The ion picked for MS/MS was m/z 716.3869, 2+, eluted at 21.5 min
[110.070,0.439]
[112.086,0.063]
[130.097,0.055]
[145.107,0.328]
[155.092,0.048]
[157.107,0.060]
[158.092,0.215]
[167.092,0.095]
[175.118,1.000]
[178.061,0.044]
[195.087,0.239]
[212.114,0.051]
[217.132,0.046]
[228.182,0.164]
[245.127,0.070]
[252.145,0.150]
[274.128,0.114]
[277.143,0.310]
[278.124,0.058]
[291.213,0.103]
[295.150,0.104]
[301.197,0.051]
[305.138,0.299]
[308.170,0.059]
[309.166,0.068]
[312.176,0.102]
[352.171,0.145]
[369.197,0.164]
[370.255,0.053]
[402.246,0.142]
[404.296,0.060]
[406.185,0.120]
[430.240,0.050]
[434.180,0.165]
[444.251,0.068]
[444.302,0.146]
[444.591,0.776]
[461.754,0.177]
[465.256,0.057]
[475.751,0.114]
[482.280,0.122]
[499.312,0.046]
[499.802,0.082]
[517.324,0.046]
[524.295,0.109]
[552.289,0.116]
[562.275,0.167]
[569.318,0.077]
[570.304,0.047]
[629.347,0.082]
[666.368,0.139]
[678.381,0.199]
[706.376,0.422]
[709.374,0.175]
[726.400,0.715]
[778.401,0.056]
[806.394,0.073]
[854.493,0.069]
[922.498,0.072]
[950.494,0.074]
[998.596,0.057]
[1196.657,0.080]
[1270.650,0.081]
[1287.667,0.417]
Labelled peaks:
- 175.118: y1 +R
- 312.176: y2 +H
- 369.197: y3 +G
- 482.280: y4 +L
- 629.347: y5 +F
- 726.400: y6 +P
- 998.596: y7 +K(+144.10)
- 499.802: y7^2+
- 305.138: b1 +(+144.10)-C(+57.02)
- 434.180: b2 +E
- 706.376: b3 +K(+144.10)
- 950.494: b5 +PF
- 475.751: b5^2+
- 157.107: y1-H2O
- 158.092: y1-NH3
- 295.150: y2-NH3
- 352.171: y3-NH3
- 465.256: y4-NH3
- 709.374: y6-NH3
- 552.289: b7-NH3^2+
- 277.143: a1
- 406.185: a2
- 678.381: a3
- 922.498: a5
- 167.092: internal GH-CO
- 195.087: internal GH
- 217.132: internal PF-CO
- 245.127: internal PF
- 308.170: internal LGH
- 370.255: internal K(+144.10)P
- 402.246: internal EK(+144.10)
- 517.324: internal K(+144.10)PF
- 110.070: imm. H
- 112.086: imm. R-NH3
- 145.107: tag ion
ID: (+144.10)-C(+57.02)EK(+144.10)PFLGHR
Probability correct: 99%
Not ruled out: none
Molecular formula: C58[13C]6H102N18[15N]2O15S | Calculated monoisotopic mass: 1430.7696 Da | Precursor mass error: -7.2 ppm

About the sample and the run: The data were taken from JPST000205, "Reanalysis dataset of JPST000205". The sample was obtained from Homo sapiens. Experimental condition: strain: HCT116; material: cells; health: colorectal cancer; itraq mix: metastatic clone (116, 117) vs non-metastatic parent clone (114, 115). The proteins were cleaved with trypsin. The instrument was LTQ Orbitrap Velos.